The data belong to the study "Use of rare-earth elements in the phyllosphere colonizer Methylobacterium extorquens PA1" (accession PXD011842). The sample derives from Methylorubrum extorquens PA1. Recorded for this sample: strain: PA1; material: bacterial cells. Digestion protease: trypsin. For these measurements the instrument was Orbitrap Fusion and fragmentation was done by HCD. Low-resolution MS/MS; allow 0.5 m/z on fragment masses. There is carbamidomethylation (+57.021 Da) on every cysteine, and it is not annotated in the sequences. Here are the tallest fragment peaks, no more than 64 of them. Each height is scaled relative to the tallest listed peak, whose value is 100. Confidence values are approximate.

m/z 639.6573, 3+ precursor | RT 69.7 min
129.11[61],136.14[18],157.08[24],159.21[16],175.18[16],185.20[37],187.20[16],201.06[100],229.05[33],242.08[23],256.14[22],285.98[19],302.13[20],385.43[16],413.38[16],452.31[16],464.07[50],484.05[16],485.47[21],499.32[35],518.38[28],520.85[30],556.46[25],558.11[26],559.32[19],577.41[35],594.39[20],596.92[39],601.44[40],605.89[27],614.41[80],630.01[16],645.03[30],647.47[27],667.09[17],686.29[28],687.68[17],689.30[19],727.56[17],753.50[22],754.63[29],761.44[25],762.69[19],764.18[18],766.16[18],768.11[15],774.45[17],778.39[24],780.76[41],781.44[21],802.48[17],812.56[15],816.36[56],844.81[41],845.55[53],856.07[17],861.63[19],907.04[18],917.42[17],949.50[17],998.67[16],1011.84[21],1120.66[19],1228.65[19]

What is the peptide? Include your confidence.
DLGAHRFEADDIIAFAR
Estimated probability: 99%

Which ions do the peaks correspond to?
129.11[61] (?),136.14[18] (?),157.08[24] (y1-H2O),159.21[16] (?),175.18[16] (y1),185.20[37] (?),187.20[16] (?),201.06[100] (a2),229.05[33] (b2),242.08[23] (?),256.14[22] (?),285.98[19] (b3),302.13[20] (?),385.43[16] (?),413.38[16] (?),452.31[16] (?),464.07[50] (y4 or b8 2+),484.05[16] (?),485.47[21] (b13 3+),499.32[35] (b9 2+),518.38[28] (?),520.85[30] (y13 3+),556.46[25] (?),558.11[26] (?),559.32[19] (?),577.41[35] (y5),594.39[20] (?),596.92[39] (?),601.44[40] (y16 3+),605.89[27] (?),614.41[80] (b11 2+),630.01[16] (?),645.03[30] (?),647.47[27] (?),667.09[17] (?),686.29[28] (?),687.68[17] (?),689.30[19] (?),727.56[17] (b13 2+),753.50[22] (?),754.63[29] (?),761.44[25] (?),762.69[19] (?),764.18[18] (?),766.16[18] (?),768.11[15] (?),774.45[17] (?),778.39[24] (?),780.76[41] (y13 2+),781.44[21] (?),802.48[17] (?),812.56[15] (?),816.36[56] (y14 2+),844.81[41] (y15 2+),845.55[53] (?),856.07[17] (?),861.63[19] (?),907.04[18] (?),917.42[17] (?),949.50[17] (?),998.67[16] (?),1011.84[21] (?),1120.66[19] (y10),1228.65[19] (?)